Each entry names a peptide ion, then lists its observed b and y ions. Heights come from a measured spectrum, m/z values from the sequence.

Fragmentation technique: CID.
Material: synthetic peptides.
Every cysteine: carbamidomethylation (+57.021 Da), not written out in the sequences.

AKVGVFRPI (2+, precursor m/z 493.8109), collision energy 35
200.139 Th / 270 [b2]
228.152 Th / 10 [b5^2]
229.155 Th / 60 [y2]
299.208 Th / 190 [b3]
316.200 Th / 20 [y5^2]
356.229 Th / 50 [b4]
379.737 Th / 20 [b7^2]
385.256 Th / 50 [y3]
394.245 Th / 30 [y7^2]
428.264 Th / 30 [b8^2]
455.298 Th / 170 [b5]
458.292 Th / 140 [y8^2]
532.324 Th / 340 [y4]
602.366 Th / 40 [b6]
631.393 Th / 120 [y5]
688.414 Th / 880 [y6]
758.467 Th / 100 [b7]
787.482 Th / 1000 [y7]

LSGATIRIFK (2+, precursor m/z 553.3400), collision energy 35
201.123 Th / 80 [b2]
258.145 Th / 40 [b3]
294.181 Th / 140 [y2]
329.182 Th / 40 [b4]
350.211 Th / 20 [b7^2]
389.253 Th / 40 [y6^2]
407.265 Th / 70 [y3]
424.771 Th / 60 [y7^2]
430.230 Th / 30 [b5]
453.282 Th / 600 [y8^2]
480.287 Th / 40 [b9^2]
496.798 Th / 1000 [y9^2]
563.366 Th / 150 [y4]
676.450 Th / 230 [y5]
699.415 Th / 140 [b7]
777.498 Th / 430 [y6]
812.499 Th / 200 [b8]
848.535 Th / 60 [y7]
905.557 Th / 360 [y8]
959.567 Th / 290 [b9]
992.589 Th / 120 [y9]

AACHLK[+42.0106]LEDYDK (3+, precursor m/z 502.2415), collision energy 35
262.140 Th / 10 [y2]
362.184 Th / 250 [b6^2]
391.682 Th / 50 [y6^2]
418.726 Th / 80 [b7^2]
425.203 Th / 50 [y3]
440.171 Th / 20 [b4]
476.735 Th / 30 [y7^2]
483.247 Th / 60 [b8^2]
533.277 Th / 40 [y8^2]
540.230 Th / 110 [y4]
540.761 Th / 40 [b9^2]
553.255 Th / 20 [b5]
601.806 Th / 50 [y9^2]
669.273 Th / 150 [y5]
679.806 Th / 20 [b11^2]
681.822 Th / 1000 [y10^2]
717.340 Th / 140 [y11^2]
723.361 Th / 110 [b6]
782.357 Th / 200 [y6]
836.445 Th / 20 [b7]

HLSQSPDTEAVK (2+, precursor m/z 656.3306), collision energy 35
246.181 Th / 10 [y2]
251.150 Th / 400 [b2]
317.218 Th / 30 [y3]
338.182 Th / 30 [b3]
446.261 Th / 10 [y4]
466.241 Th / 40 [b4]
498.225 Th / 10 [b9^2]
533.744 Th / 30 [b10^2]
547.309 Th / 160 [y5]
553.273 Th / 70 [b5]
587.801 Th / 20 [y11^2]
759.388 Th / 130 [y7]
765.353 Th / 110 [b7]
846.420 Th / 130 [y8]
974.479 Th / 90 [y9]
995.443 Th / 60 [b9]
1061.511 Th / 1000 [y10]
1066.480 Th / 90 [b10]
1165.548 Th / 90 [b11]
1174.595 Th / 100 [y11]

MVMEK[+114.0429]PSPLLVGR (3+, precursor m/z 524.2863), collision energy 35
231.116 Th / 110 [b2]
232.140 Th / 40 [y2]
327.719 Th / 140 [y6^2]
331.209 Th / 70 [y3]
362.157 Th / 20 [b3]
367.172 Th / 10 [b5^2]
419.761 Th / 100 [y8^2]
444.293 Th / 110 [y4]
459.215 Th / 50 [b7^2]
491.199 Th / 40 [b4]
507.741 Th / 30 [b8^2]
540.830 Th / 90 [y9^2]
557.377 Th / 30 [y5]
564.283 Th / 40 [b9^2]
605.351 Th / 60 [y10^2]
620.825 Th / 30 [b10^2]
654.430 Th / 100 [y6]
670.871 Th / 1000 [y11^2]
720.406 Th / 90 [y12^2]
733.337 Th / 60 [b5]
741.462 Th / 10 [y7]
838.515 Th / 60 [y8]
917.422 Th / 40 [b7]

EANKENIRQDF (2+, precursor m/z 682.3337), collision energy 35
315.130 Th / 30 [b3]
400.201 Th / 30 [b7^2]
409.172 Th / 40 [y3]
443.225 Th / 60 [b4]
461.225 Th / 20 [y7^2]
525.272 Th / 110 [y8^2]
542.281 Th / 90 [b9^2]
565.273 Th / 220 [y4]
572.267 Th / 50 [b5]
599.794 Th / 1000 [b10^2]
617.812 Th / 50 [y10^2]
678.357 Th / 20 [y5]
792.400 Th / 160 [y6]
799.394 Th / 40 [b7]
921.442 Th / 200 [y7]
955.496 Th / 40 [b8]
1049.537 Th / 30 [y8]

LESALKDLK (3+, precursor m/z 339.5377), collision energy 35
130.602 Th / 10 [y2^2]
147.113 Th / 60 [y1]
243.134 Th / 380 [b2]
252.163 Th / 30 [y4^2]
260.197 Th / 1000 [y2]
308.705 Th / 30 [y5^2]
321.695 Th / 270 [b6^2]
330.166 Th / 170 [b3]
375.224 Th / 30 [y3]
379.208 Th / 930 [b7^2]
387.740 Th / 700 [y7^2]
401.203 Th / 70 [b4]
435.750 Th / 20 [b8^2]
452.261 Th / 650 [y8^2]
503.319 Th / 20 [y4]
514.287 Th / 20 [b5]
616.403 Th / 10 [y5]

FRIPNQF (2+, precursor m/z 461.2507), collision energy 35
166.086 Th / 260 [y1]
294.145 Th / 70 [y2]
304.177 Th / 160 [b2]
314.682 Th / 50 [b5^2]
378.711 Th / 1000 [b6^2]
387.716 Th / 30 [y6^2]
408.188 Th / 30 [y3]
417.261 Th / 380 [b3]
505.241 Th / 250 [y4]
514.314 Th / 40 [b4]
618.325 Th / 190 [y5]
628.357 Th / 190 [b5]
756.415 Th / 540 [b6]
774.426 Th / 30 [y6]

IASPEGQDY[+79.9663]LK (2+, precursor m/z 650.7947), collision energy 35
272.160 Th / 70 [b3]
466.692 Th / 10 [y7^2]
498.256 Th / 30 [b5]
503.227 Th / 40 [y3]
515.218 Th / 680 [y8^2]
558.734 Th / 1000 [y9^2]
594.253 Th / 60 [y10^2]
618.253 Th / 50 [y4]
683.336 Th / 20 [b7]
798.363 Th / 20 [b8]
803.333 Th / 140 [y6]
932.376 Th / 20 [y7]
1029.429 Th / 330 [y8]
1041.392 Th / 10 [b9]
1116.461 Th / 140 [y9]
1154.477 Th / 20 [b10]
1187.498 Th / 10 [y10]